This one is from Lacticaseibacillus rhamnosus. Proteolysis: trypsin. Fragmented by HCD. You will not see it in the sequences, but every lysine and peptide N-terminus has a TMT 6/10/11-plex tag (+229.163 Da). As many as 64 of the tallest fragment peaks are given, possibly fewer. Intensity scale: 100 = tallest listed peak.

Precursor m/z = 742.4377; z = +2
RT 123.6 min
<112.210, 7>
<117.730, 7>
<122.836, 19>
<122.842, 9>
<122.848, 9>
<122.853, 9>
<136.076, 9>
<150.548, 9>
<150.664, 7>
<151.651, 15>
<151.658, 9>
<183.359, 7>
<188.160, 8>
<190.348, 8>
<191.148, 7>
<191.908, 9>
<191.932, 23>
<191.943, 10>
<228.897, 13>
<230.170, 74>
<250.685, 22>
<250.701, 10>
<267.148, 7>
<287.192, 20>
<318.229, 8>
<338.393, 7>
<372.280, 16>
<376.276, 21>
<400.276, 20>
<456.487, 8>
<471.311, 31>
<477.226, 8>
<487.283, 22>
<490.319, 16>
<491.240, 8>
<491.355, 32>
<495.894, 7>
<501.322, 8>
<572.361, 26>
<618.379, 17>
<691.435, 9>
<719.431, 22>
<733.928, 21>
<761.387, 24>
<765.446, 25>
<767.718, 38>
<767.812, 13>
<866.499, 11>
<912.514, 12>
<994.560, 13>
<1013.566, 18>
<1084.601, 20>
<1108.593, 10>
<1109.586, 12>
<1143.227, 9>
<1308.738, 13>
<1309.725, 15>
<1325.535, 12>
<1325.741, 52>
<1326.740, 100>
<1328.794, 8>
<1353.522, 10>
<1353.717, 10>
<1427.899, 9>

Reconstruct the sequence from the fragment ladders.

In neutral form, the 2+ precursor at m/z 742.4377 has a mass of 1482.861 Da.

From a start of water plus a proton (19.018), the y ions read from the C-terminal end:
y1 376.276: +357.258 = K(+229.16)
y2 490.319: +114.043 = N
y3 618.379: +128.060 = Q
y4 765.446: +147.067 = F
y5 912.514: +147.068 = F
y6 1013.566: +101.052 = T
y7 1084.601: +71.035 = A
Remainder from the last y ion to MH+: 399.27 = a gap (could be A + V, or G + L/I, after taking off the terminal +229.16, in either order)

b ladder, starting at 1.007 for a proton, read from the N-terminus:
b1 287.192: +286.185 = G with the terminal +229.16
b2 400.276: +113.084 = L/I
b3 471.311: +71.035 = A
b4 572.361: +101.050 = T
b5 719.431: +147.070 = F
b6 866.499: +147.068 = F
b7 994.560: +128.061 = Q
b8 1108.593: +114.033 = N
Going from the last b ion to the whole peptide (MH+ minus water): 357.26 = K(+229.16)

GLATFFQNK matches; calculated mass 1482.860 Da. The steps do not tell L from I, so the letters chosen there are not shown by the ladders.

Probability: 0.99
Interpreted peaks: tag ion at 230.17; b1 at 287.19; a2 at 372.28; y1 at 376.28; b2 at 400.28; b3 at 471.31; y2 at 490.32; b4 at 572.36; y3 at 618.38; a5 at 691.44; b5 at 719.43; precursor-NH3 2+ at 733.93; y4 at 765.45; b6 at 866.50; y5 at 912.51; b7 at 994.56; y6 at 1013.57; y7 at 1084.60; b8 at 1108.59; b8 isotope at 1109.59